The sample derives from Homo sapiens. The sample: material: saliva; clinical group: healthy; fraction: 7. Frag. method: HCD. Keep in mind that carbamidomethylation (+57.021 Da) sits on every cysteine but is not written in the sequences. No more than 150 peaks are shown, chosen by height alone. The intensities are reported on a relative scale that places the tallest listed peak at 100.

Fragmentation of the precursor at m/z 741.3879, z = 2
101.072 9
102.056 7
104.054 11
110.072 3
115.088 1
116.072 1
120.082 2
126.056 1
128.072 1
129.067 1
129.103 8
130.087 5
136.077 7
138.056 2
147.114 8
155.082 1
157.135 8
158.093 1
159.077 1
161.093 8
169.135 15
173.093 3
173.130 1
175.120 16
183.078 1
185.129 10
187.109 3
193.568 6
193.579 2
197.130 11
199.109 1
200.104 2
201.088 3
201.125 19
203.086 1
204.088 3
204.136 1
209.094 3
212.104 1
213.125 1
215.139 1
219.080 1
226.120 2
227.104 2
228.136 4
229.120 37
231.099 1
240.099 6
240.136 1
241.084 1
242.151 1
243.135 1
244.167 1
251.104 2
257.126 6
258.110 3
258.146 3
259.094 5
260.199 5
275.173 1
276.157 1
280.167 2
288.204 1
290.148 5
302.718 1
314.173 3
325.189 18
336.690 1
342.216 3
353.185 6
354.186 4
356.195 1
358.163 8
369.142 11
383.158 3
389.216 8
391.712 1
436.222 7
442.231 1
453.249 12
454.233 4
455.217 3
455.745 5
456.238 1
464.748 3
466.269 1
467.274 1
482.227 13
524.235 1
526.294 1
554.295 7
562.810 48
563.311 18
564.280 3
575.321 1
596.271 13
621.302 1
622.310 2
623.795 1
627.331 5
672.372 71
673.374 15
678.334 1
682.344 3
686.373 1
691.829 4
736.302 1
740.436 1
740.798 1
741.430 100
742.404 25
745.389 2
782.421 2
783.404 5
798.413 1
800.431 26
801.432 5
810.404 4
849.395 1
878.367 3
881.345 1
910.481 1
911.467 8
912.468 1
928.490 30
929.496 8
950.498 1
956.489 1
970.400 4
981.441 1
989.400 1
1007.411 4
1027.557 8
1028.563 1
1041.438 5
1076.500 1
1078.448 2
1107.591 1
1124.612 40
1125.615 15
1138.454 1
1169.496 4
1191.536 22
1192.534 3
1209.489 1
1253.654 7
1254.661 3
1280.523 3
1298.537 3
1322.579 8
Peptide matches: {"VEEPVQQPSVVDR": "99%"}
Mods: none
Molecular formula: C63H104N18O23
Monoisotopic mass: 1480.7522 Da
Intensity explained: 57%
Bonds covered: 10 of 12
Organism: Homo sapiens
Stretches of unproven order: V1-E2, S9-V10
Peak annotations: imm. Q 101.07; imm. E 102.06; y(1)-NH3 158.09; internal-PV-CO 169.14; y(1) 175.12; internal-SV 187.11; internal-PV 197.13; internal-EP-CO 199.11; a(2) 201.13; internal-EP-H2O 209.09; internal-QP 226.12; internal-EP 227.10; internal-VQ 228.14; b(2) 229.12; internal-EE-CO 231.10; internal-EE-H2O 241.08; internal-QQ 257.13; internal-EE 259.09; y(2) 290.15; internal-VVD 314.17; internal-PVQ 325.19; y(6)++ 336.69; internal-VQQ 356.20; b(3) 358.16; y(3) 389.22; y(7)-H2O++ 391.71; internal-PVQQ 453.25; internal-EPVQ 454.23; b(4) 455.22; y(8)-H2O++ 455.75; y(8)-NH3++ 456.24; y(8)++ 464.75; y(10)-NH3++ 554.30; y(10)++ 562.81; y(10)++ iso1 563.31; y(5) 575.32; y(11)++ 627.33; y(6) 672.37; y(6) iso1 673.37; b(6) 682.34; y(7)-H2O 782.42; y(7)-NH3 783.40; y(7) 800.43; y(7) iso1 801.43; b(7) 810.40; y(8)-H2O 910.48; y(8)-NH3 911.47; y(8)-NH3 iso1 912.47; y(8) 928.49; y(8) iso1 929.50; y(9) 1027.56; y(9) iso1 1028.56; y(10)-NH3 1107.59; y(10) 1124.61; y(10) iso1 1125.62; y(11) 1253.65; y(11) iso1 1254.66